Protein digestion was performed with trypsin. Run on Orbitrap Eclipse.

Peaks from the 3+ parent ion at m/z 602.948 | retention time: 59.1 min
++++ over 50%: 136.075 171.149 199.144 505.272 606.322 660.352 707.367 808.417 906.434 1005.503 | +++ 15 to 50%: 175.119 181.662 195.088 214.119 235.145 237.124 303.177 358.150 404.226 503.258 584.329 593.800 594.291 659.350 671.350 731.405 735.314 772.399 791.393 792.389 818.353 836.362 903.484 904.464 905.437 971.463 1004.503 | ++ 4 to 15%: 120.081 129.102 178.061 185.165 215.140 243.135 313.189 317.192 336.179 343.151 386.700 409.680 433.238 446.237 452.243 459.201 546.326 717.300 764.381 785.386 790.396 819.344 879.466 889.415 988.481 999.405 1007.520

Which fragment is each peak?
120.08 immonium F; 136.08 immonium Y; 175.12 y1; 195.09 b2; 303.18 y3; 358.15 b3; 404.23 y4; 409.68 b7-H2O 2+; 459.20 b4; 505.27 y5; 606.32 y6; 707.37 y7; 717.30 b6-H2O; 735.31 b6; 790.40 y8-H2O; 791.39 y8-NH3; 808.42 y8; 818.35 b7-H2O; 836.36 b7; 999.41 b8

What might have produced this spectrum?
GHYTFETYTTTTTGAR - 99%

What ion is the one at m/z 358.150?
That's b3 at m/z 358.150, in other words the first 3 residues (GHY), charge 1+.